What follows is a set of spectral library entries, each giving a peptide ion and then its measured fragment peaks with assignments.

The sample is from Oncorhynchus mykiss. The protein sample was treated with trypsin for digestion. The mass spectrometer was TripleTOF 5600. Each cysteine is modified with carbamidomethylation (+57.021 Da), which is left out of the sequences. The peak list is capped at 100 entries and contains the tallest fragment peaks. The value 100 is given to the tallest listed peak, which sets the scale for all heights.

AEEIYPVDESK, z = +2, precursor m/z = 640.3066
<pre>
201.087(32) b2
215.139(6)
216.133(2) y2-H2O
233.123(1)
234.143(5) y2
235.106(2)
240.133(2)
241.084(2) EE-H2O internal
241.143(1)
243.097(13)
243.137(4)
245.077(2) DE internal
249.161(2)
259.093(4) EE internal
261.127(1)
266.152(1)
277.151(1)
291.130(1)
302.137(2) a3
311.172(3)
312.114(2)
312.159(11) PVD internal
314.174(4)
315.203(3)
319.129(1)
330.130(36) b3
332.106(2)
337.184(2)
337.672(2) y6^2+
338.188(2)
342.167(9)
345.175(5) y3-H2O
354.166(2) EEI-H2O internal
354.219(1)
360.193(2) YPV internal
363.189(5) y3
364.152(1)
372.176(3) EEI internal
382.214(2)
386.240(2)
387.235(1)
395.194(1)
397.202(2)
398.190(1)
408.227(1)
409.222(1)
413.201(5)
415.218(5) a4
425.204(1) b4-H2O
441.197(9) PVDE internal
443.213(9) b4
448.172(3)
460.205(1) y4-H2O
475.216(5) YPVD internal
478.215(18) y4
479.266(1)
480.266(2)
493.190(4)
510.224(1)
522.297(1)
528.230(4) PVDES internal
546.241(3)
550.296(3)
551.300(6)
561.252(2)
576.258(2)
577.281(4) y5
604.263(4)
606.273(2) b5
656.326(5) y6-H2O
674.336(100) y6
691.310(2)
696.396(2)
697.401(5)
709.293(1)
819.388(5) y7-H2O
837.401(83) y7
864.499(7)
865.497(12)
866.498(19)
935.534(2)
937.538(3)
950.485(24) y8
1061.524(5) y9-H2O
1079.521(26) y9
</pre>
Assignment confidence: 0.99

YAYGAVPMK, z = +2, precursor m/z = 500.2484
<pre>
201.106(10)
204.133(3)
207.113(52) a2
217.090(3)
219.149(19)
221.088(6)
229.104(10)
235.108(40) b2
247.145(5)
278.156(14) y2
283.144(5)
292.131(16) AYG internal
335.174(6)
357.187(4)
363.174(6)
375.207(88) y3
398.165(5) b3
455.263(14)
474.270(10) y4
537.267(5)
545.314(8) y5
555.273(5)
587.331(5)
597.300(5)
602.332(41) y6
638.310(6)
687.389(6)
688.378(9)
753.338(38)
765.396(100) y7
770.431(5)
786.462(5)
787.459(6)
813.400(5)
829.438(4)
836.440(43) y8
846.445(2)
852.389(7)
862.455(2)
867.552(2)
885.446(2)
886.433(3)
900.460(2)
946.448(2)
1062.558(2)
</pre>
Assignment confidence: 0.90